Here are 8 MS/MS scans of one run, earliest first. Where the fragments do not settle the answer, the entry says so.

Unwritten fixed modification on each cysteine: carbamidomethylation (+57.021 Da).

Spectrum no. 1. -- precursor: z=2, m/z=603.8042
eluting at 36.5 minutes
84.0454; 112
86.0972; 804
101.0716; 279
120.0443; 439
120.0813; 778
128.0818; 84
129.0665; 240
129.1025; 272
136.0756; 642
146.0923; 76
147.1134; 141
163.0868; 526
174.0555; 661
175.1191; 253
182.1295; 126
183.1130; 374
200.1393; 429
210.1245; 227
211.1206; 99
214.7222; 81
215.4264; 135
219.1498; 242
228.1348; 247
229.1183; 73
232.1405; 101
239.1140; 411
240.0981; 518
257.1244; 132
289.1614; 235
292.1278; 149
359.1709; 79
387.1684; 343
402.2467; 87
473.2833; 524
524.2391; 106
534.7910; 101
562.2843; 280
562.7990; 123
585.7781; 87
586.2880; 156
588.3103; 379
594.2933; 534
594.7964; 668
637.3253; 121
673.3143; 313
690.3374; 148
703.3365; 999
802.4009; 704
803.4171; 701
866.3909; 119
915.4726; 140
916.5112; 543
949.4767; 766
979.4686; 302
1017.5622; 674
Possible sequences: {"QQFVDDALGGR at M+1": "firm, 99%"}
Theoretical neutral mass: 1204.5836 Da
Fragment annotation: y1 (175.12), y2 (232.14), y3 (289.16), y4 (402.25), y5 (473.28), y6 (588.31), y7 (703.34), y8 (802.40), y9 (949.48), b2 (257.12), b2-H2O (239.11), b2-NH3 (240.10), b3-NH3 (387.17), a1 (101.07), prec-H2O++ (594.29), LGG internal (228.13), imm(Q-NH3) (84.05), imm(L/I) (86.10), imm(F) (120.08), prec-H2O++ M+1 (594.80)

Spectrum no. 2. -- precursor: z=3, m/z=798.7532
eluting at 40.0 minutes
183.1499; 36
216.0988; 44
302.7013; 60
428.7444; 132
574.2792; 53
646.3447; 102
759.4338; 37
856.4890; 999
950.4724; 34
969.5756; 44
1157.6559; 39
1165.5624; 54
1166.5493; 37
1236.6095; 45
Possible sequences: {"SQTAQIHEQAAASTIPLETLQR at M+1": "good, 90%"}
Theoretical neutral mass: 2392.2347 Da
Fragment annotation: y5 (646.34), y6 (759.43), y7 (856.49), y7++ (428.74), y8 (969.58), y10 (1157.66), b2 (216.10), b11 (1165.56), b12 (1236.61), b11-H2O++ (574.28)

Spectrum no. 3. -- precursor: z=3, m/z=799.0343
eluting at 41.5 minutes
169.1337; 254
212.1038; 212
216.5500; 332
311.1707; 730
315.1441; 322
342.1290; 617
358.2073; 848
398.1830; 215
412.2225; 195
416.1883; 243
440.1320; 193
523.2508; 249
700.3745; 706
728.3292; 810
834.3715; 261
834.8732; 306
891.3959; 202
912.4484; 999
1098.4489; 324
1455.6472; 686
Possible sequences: {"QWTPVNPDPEDMAPDARDPNK at M+2": "good, 90%"}
Theoretical neutral mass: 2392.0754 Da
Fragment annotation: y3 (358.21), y6 (700.37), y8 (912.45), y13 (1455.65), y13++ (728.33), y15++ (834.37), y16++ (891.40), b2 (315.14), b3 (416.19), b3-H2O (398.18), NP internal (212.10), PVN internal (311.17), DPE internal (342.13), PVNPD internal (523.25), y15++ M+1 (834.87)

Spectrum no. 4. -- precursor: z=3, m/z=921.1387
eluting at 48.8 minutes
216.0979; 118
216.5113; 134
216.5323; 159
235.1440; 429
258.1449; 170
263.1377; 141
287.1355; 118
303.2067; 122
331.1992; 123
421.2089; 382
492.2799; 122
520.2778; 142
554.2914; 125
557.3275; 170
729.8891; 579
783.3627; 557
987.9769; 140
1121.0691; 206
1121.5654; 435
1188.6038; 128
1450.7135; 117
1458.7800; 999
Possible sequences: {"YVSGLPVASGAAGGDPGPYTAHGVYLGVK at M+1": "tentative, 60%"}
Fragment annotation: y3 (303.21), y14 (1458.78), y14++ (729.89), y24++ (1121.07), b2 (263.14), b5 (520.28), y6-NH3++ (331.20), a2 (235.14), a5 (492.28), ASG internal (216.10), SGL internal (258.14), ASGA internal (287.14), y24++ M+1 (1121.57)

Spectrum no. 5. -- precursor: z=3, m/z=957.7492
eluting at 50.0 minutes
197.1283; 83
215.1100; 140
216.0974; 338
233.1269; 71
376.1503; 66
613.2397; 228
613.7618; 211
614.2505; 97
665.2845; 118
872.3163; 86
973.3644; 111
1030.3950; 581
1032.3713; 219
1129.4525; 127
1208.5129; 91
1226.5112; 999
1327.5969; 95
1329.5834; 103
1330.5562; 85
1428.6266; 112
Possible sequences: {"SQPYDAYDKVDFDVPVGTSGDCYDR at M+2": "good, 90%"}
Theoretical neutral mass: 2868.2185 Da
Fragment annotation: y4 (613.24), y7 (872.32), y8 (973.36), y9 (1030.40), y10 (1129.45), y11 (1226.51), y11++ (613.76), y23++ (1327.60), b2 (216.10), y11-H2O (1208.51), VP internal (197.13), PYD internal (376.15)

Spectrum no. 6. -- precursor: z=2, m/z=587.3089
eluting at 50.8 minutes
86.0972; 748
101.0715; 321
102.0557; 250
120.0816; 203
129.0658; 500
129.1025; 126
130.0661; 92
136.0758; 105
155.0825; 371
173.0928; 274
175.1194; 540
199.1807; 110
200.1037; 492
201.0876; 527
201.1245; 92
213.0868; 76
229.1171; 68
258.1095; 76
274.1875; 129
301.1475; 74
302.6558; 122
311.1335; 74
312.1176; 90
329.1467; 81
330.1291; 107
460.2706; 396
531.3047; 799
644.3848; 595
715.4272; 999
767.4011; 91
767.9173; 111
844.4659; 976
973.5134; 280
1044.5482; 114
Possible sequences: {"GAAEEALAWVR at M+1": "firm, 99%"}
Theoretical neutral mass: 1171.5986 Da
Fragment annotation: y1 (175.12), y2 (274.19), y3 (460.27), y4 (531.30), y5 (644.38), y6 (715.43), y7 (844.47), y8 (973.51), y9 (1044.55), b2 (129.07), b3 (200.10), b4 (329.15), b4-H2O (311.13), a2 (101.07), AE-CO internal (173.09), AE internal (201.09), AEE-H2O internal (312.12), AEE internal (330.13), imm(L/I) (86.10), imm(E) (102.06)

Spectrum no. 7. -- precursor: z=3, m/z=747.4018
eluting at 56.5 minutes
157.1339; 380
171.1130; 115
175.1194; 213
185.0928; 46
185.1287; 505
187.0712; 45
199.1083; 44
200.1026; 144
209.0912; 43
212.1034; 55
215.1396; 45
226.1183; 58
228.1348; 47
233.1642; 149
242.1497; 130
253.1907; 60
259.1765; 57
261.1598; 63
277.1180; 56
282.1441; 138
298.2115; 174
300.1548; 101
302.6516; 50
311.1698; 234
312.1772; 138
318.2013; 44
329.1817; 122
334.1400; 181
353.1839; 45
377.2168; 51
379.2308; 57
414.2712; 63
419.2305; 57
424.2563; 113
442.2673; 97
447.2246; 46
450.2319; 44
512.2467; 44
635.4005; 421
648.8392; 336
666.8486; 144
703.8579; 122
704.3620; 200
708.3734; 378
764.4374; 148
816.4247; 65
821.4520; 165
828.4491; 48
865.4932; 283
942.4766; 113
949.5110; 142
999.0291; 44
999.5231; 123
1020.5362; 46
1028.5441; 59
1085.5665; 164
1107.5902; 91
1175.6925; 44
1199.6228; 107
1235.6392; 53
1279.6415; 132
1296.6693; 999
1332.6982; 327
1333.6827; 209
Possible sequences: {"ALIFEGLAQPNGYTEPLLHR at M+1": "firm, 99%"}
Theoretical neutral mass: 2238.1797 Da
Fragment annotation: y1 (175.12), y2 (312.18), y5 (635.40), y5++ (318.20), y6 (764.44), y7 (865.49), y8 (1028.54), y9 (1085.57), y10 (1199.62), y11 (1296.67), y11++ (648.84), b2 (185.13), b3 (298.21), y4-NH3++ (261.16), y11-NH3 (1279.64), y12-H2O++ (703.86), y12-NH3++ (704.36), a2 (157.13), GL internal (171.11), EG internal (187.07), AQ internal (200.10), PN internal (212.10), QP internal (226.12), GLA internal (242.15), FE internal (277.12), EGL-H2O internal (282.14), EGL internal (300.15), FEG internal (334.14), IFEG internal (447.22)

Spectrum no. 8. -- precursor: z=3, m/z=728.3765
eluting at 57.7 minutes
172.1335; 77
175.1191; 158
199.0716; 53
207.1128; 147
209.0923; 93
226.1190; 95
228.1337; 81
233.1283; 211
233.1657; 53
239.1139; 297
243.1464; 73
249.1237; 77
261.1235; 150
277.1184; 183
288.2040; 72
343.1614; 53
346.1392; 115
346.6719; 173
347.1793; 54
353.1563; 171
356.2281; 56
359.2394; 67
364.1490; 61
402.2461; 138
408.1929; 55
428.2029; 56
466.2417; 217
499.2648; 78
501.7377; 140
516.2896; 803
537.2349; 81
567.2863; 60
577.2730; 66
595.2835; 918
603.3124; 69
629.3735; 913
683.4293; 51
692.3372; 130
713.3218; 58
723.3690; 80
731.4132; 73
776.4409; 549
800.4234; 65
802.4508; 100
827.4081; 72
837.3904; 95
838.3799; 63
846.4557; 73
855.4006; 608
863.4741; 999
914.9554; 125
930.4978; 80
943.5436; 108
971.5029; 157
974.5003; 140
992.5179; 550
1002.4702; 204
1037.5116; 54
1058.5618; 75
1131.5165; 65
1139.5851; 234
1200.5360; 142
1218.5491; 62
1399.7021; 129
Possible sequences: {"HGLEAGPLFDMAPYPINAIR at M+1": "fair, 65%"}
Fragment annotation: y1 (175.12), y2 (288.20), y3 (359.24), y6 (683.43), y8 (943.54), b10 (1037.51), y14-H2O++ (800.42)

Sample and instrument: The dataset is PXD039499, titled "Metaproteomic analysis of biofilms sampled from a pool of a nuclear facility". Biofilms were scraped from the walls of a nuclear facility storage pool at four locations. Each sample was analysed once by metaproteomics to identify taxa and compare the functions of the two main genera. Sample details: organism: biofilm bacterial community (Sphingomonas, Caulobacter, Acidovorax); material: biofilm scraped from pool wall; setting: storage pool for radioactive materials in a nuclear facility. Proteolysis was carried out with trypsin. Instrument = Q Exactive HF.